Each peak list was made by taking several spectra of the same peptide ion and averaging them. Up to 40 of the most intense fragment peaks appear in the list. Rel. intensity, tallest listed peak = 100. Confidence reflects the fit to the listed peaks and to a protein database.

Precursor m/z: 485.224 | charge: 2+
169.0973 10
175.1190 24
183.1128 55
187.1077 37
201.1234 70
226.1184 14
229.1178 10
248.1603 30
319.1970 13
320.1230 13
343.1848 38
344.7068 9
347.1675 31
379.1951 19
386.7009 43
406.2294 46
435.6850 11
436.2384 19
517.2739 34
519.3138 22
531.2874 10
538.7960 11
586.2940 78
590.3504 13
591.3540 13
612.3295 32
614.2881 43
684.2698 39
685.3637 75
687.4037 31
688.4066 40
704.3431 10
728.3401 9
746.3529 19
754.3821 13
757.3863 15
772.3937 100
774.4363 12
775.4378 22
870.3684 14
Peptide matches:
  VSVS[+79.9663]GLGDR	0.99
Mods: phosphorylation on S4 | Formula: C36H65N12O17P | Monoisotopic mass: 968.4328 Da | Share of listed intensity explained: 48% | Bond coverage: 6 of 8 | Source protein: Putative glucose-6-phosphate 1-epimerase (yeaD, P39173) | Location: 175-183 | Species: Escherichia coli
Matched peaks: b2-H2O at 169.10 | y1 at 175.12 | b2 at 187.11 | y7-H3PO4^2+ at 343.18 | y3 at 347.17 | y8-H3PO4^2+ at 386.70 | y8^2+ at 435.69 | p-H3PO4^2+ at 436.24 | y5 at 517.27 | y6-H3PO4 at 586.29 | y6 at 684.27 | y7-H3PO4 at 685.36 | y8-H3PO4 at 772.39 | y8 at 870.37

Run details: Sample source (organism): Escherichia coli. Method used for fragmentation: HCD.